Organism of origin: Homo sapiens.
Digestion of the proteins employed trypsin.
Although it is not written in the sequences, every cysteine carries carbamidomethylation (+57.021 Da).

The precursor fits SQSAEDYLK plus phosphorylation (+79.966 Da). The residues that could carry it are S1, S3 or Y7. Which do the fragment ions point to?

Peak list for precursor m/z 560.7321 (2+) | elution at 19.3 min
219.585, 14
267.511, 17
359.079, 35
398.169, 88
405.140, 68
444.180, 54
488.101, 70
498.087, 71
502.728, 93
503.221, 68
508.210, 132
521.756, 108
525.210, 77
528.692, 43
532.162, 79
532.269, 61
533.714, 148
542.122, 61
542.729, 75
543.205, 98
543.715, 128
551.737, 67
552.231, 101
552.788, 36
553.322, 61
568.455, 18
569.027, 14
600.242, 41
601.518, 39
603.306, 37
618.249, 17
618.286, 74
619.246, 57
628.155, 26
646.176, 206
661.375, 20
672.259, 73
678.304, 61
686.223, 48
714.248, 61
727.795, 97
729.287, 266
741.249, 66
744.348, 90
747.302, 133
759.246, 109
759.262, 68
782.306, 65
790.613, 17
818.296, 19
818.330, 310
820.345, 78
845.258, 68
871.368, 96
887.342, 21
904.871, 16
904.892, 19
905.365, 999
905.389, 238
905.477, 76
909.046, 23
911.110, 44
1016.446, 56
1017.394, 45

Looking at y3 at 503.221, y5 at 747.302 and y6 at 818.330, the match is with Y7, not with S3. A fit to y5 at 747.302, y6 at 818.330 and y7 at 905.365 is obtained with Y7 and not with S1. The modification is located at Y7, i.e. SQSAEDY[Phospho]LK.

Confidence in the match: 0.99
Fragment matches: 444.180 is y7-18^2+ | 503.221 is y3 | 508.210 is y8-18^2+ | 551.737 is precursor-18^2+ | 600.242 is y4-18 | 618.249 is b6 | 729.287 is y5-18 | 747.302 is y5 | 818.330 is y6 | 887.342 is y7-18 | 905.365 is y7